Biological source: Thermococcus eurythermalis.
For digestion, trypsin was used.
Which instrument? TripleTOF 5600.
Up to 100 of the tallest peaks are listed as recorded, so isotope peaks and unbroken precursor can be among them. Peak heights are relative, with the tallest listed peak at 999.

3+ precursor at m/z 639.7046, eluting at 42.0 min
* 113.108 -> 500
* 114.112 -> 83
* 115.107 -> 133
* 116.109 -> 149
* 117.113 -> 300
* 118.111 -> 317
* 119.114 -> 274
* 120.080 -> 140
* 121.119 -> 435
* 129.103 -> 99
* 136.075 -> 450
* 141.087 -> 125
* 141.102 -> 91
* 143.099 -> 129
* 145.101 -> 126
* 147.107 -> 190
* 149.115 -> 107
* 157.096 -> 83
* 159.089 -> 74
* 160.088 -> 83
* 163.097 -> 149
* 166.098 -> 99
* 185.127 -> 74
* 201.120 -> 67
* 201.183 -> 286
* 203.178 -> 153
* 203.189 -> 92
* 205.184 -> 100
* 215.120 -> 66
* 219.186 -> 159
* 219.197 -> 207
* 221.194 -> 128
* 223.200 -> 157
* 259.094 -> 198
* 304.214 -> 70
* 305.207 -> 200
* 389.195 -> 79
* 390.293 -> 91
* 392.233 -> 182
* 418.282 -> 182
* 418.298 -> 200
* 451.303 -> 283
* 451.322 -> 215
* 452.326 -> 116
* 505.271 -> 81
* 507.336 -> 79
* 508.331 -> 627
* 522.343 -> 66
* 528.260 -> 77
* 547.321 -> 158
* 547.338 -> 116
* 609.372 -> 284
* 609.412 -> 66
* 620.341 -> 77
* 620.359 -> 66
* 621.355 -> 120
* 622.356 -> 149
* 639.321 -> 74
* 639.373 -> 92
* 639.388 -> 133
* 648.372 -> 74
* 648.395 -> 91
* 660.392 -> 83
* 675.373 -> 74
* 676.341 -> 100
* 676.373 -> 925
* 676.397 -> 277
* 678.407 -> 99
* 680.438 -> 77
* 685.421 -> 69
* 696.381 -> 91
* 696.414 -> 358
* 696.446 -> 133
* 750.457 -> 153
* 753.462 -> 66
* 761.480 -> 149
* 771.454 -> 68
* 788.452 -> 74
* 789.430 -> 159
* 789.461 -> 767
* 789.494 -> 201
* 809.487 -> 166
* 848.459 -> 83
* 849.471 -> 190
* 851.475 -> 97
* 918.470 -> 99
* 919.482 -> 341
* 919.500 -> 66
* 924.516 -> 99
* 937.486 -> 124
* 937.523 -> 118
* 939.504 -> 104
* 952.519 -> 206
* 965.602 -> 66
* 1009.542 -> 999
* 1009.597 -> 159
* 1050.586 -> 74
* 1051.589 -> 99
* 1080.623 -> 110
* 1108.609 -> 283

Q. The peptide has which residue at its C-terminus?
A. Lysine, i.e. K.

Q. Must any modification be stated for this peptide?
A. Yes. Modification(s): an iTRAQ 8-plex tag on the N-terminus and an iTRAQ 8-plex tag on K12.

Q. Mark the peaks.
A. 451.32 [y_1], 508.33 [y_2], 609.37 [y_3], 696.41 [y_4], 809.49 [y_5], 965.60 [y_7], 418.30 [b_1], 547.34 [b_2], 676.37 [b_3], 789.46 [b_4], 952.52 [b_5], 1009.54 [b_6], 1108.61 [b_7], 678.41 [y_4-H2O], 771.45 [b_4-H2O], 390.29 [a_1], 648.40 [a_3], 1080.62 [a_7], 136.08 [imm Y], 113.11 [reporter ion], 114.11 [reporter ion], 115.11 [reporter ion], 116.11 [reporter ion], 117.11 [reporter ion], 118.11 [reporter ion], 119.11 [reporter ion], 121.12 [reporter ion], 452.33 [y_1 M+1]

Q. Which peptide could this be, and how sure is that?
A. (+304.21)-IEELYGVISTGK(+304.21)
P(correct): 0.99

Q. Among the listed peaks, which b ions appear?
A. b1, b2, b3, b4, b5, b6 and b7.

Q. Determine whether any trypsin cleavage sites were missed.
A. No site was missed.